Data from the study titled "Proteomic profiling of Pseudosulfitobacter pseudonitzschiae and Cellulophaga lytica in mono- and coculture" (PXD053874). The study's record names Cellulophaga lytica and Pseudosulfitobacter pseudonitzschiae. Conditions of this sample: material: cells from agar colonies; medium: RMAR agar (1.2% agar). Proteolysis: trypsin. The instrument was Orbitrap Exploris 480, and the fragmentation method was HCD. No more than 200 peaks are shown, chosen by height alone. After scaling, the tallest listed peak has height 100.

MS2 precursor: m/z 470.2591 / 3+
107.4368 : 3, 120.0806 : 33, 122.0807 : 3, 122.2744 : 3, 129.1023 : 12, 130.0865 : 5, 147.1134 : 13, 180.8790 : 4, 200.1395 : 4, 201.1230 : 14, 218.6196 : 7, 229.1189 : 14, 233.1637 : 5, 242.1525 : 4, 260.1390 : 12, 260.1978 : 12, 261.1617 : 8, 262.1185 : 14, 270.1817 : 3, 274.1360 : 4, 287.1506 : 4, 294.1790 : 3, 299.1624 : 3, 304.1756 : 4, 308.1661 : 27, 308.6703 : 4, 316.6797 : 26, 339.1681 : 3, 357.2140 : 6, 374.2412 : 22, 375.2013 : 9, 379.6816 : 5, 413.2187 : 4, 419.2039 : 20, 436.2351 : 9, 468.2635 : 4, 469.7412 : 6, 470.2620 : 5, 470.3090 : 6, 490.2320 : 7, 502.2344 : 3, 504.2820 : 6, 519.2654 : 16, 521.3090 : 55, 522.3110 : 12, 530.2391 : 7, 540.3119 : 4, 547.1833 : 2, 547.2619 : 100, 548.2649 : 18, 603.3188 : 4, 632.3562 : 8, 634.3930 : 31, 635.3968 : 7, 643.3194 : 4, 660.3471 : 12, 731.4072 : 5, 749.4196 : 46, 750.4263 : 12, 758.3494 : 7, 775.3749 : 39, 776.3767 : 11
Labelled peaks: 120.0806 (imm F); 129.1023 (y1-H2O); 130.0865 (y1-NH3); 147.1134 (y1); 201.1230 (LD-CO internal); 229.1189 (LD internal); 242.1525 (QL internal); 260.1978 (y2); 261.1617 (y4^2+); 262.1185 (FN internal); 274.1360 (b4^2+); 287.1506 (b2-NH3); 304.1756 (b2); 357.2140 (y3-NH3); 374.2412 (y3); 375.2013 (LFN internal); 379.6816 (b6-NH3^2+); 419.2039 (b3); 470.2620 (prec^3+); 490.2320 (DLFN internal); 504.2820 (y4-NH3); 519.2654 (a4); 521.3090 (y4); 522.3110 (y4 M+1); 530.2391 (b4-NH3); 547.2619 (b4); 548.2649 (b4 M+1); 632.3562 (a5); 634.3930 (y5); 635.3968 (y5 M+1); 643.3194 (b5-NH3); 660.3471 (b5); 731.4072 (y6-H2O); 749.4196 (y6); 750.4263 (y6 M+1); 758.3494 (b6-NH3); 775.3749 (b6); 776.3767 (b6 M+1)
Peptide call: FRDQLDLFNLK (firm, 99%)
Mods: none
Elemental formula: C65H101N17O18
Mass error: +3.1 ppm
Share of listed intensity explained: 80%
Backbone bonds with an ion: 9 of 10
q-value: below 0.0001